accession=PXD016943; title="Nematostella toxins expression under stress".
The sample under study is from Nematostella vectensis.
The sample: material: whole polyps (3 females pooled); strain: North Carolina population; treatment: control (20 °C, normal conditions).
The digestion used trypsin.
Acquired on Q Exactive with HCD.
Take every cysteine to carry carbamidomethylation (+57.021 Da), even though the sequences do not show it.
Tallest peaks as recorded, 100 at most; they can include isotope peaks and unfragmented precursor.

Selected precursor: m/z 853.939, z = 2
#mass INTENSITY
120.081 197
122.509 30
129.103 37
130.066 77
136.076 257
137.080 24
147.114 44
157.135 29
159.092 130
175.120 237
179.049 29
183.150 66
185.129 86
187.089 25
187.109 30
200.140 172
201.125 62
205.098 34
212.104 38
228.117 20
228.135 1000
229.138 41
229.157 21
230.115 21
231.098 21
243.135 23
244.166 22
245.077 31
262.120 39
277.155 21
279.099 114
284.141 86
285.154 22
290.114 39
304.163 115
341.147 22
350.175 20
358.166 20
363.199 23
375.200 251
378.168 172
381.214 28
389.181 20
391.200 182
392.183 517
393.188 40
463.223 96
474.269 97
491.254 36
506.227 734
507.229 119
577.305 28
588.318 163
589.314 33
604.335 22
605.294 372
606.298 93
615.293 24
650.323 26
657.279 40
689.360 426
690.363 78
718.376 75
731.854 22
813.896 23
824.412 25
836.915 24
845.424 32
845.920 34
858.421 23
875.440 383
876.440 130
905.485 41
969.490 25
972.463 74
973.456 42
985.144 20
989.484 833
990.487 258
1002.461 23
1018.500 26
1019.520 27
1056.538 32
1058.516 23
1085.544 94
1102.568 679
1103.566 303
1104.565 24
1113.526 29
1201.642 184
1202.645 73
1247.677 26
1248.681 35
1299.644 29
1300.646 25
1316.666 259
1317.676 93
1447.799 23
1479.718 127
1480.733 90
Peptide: [Carbamyl]-AIYDVINWTNVAER
Posterior probability: 0.90
Next best: n/a
Formula: C76H115N21O24
Calculated monoisotopic mass: 1705.8424 Da
Matched intensity: 83%
Backbone bonds with an ion: 12 of 13
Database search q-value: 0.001
Annotated peaks: 136.08 Imm-Y, 137.08 Imm-Y isotope, 159.09 Imm-W, 175.12 y(1), 200.14 a(2), 228.14 b(2), 229.14 b(2) isotope, 277.16 IY internal, 279.10 YD internal, 285.15 NVA internal, 304.16 y(2), 375.20 y(3), 378.17 YDV internal, 391.20 b(3), 392.18 IYD internal, 393.19 IYD internal isotope, 474.27 y(4), 491.25 IYDV internal, 506.23 b(4), 507.23 b(4) isotope, 588.32 y(5), 605.29 b(5), 606.30 b(5) isotope, 650.32 y(11)-NH3^2+, 689.36 y(6), 690.36 y(6) isotope, 718.38 b(6), 731.85 y(12)-NH3^2+, 845.42 precursor-NH3^2+, 845.92 precursor-NH3^2+ isotope, 858.42 y(7)-NH3, 875.44 y(7), 876.44 y(7) isotope, 972.46 y(8)-NH3, 989.48 y(8), 990.49 y(8) isotope, 1018.50 b(8), 1085.54 y(9)-NH3, 1102.57 y(9), 1103.57 y(9) isotope, 1104.57 y(9) 2nd isotope, 1201.64 y(10), 1202.65 y(10) isotope, 1299.64 y(11)-NH3, 1300.65 y(11)-NH3 isotope, 1316.67 y(11), 1317.68 y(11) isotope, 1479.72 y(12), 1480.73 y(12) isotope